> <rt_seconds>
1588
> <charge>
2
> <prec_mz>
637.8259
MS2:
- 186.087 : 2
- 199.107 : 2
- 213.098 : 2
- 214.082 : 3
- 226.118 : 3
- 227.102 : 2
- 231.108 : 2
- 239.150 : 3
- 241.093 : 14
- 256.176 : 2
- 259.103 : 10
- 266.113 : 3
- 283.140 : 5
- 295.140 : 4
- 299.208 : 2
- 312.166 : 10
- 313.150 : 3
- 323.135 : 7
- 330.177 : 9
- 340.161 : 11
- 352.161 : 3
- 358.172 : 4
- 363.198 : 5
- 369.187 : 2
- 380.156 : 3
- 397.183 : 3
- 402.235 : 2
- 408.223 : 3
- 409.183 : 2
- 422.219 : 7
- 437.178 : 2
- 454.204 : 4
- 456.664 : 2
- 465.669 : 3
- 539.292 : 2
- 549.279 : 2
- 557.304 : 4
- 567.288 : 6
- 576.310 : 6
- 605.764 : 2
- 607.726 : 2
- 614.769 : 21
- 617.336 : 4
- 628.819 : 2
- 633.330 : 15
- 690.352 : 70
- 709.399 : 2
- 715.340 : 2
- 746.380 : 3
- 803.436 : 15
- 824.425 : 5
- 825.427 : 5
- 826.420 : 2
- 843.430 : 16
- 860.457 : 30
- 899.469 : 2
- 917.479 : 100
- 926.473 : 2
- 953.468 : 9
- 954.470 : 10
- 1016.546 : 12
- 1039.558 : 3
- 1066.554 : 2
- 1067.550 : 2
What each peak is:
363.198: y3
576.310: y6
633.330: y7
690.352: y8
803.436: y9
860.457: y10
917.479: y11
1016.546: y12
259.103: b4
358.172: b5
843.430: y10-NH3
422.219: y10-NH3^2
899.469: y11-H2O
241.093: b4-H2O
340.161: b5-H2O
397.183: b6-H2O
454.204: b7-H2O
567.288: b8-H2O
231.108: a4
330.177: a5
628.819: parent-H2O^2
Proposed sequence: GGGSVGGIGGGGVSTR (99%)
Mods: none
Elemental formula: C50H87N19O20
Error: -0.2 ppm
Measured neutral mass: 1273.637 Da
Order not fixed by the main ion series: G1-S4, G11-V13, S14-R16

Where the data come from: The sample material stems from Thermochaetoides thermophila. Recorded for this sample: material: purified mitochondrial complex I. Enzymatic digestion was performed using trypsin. For these measurements the instrument was Orbitrap Fusion Lumos and fragmentation was done by HCD.